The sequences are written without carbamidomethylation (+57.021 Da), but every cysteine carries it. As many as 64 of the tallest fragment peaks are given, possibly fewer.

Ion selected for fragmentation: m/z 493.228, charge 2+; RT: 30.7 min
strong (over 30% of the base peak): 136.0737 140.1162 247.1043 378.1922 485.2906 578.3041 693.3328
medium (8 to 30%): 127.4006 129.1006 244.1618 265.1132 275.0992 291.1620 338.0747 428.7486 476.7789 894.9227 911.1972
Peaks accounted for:
y3 +GSK 291.1620
y4 +S 378.1922
y6 +SI 578.3041
y7 +D 693.3328
y1-H2O 129.1006
b2-H2O 275.0992
a2 265.1132
Imm-Y 136.0737
Possible sequences:
1. EYDSISGSK: 0.99
Modifications: none; Elemental formula: C41H64N10O18; Explained intensity: 42%; Order taken from the database: E1-Y2, S4-I5, G7-K9

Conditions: Conditions of this sample: organism: Nicotiana benthamiana. enzyme=trypsin. Fragmentation by HCD; spectra measured on Orbitrap Exploris 480.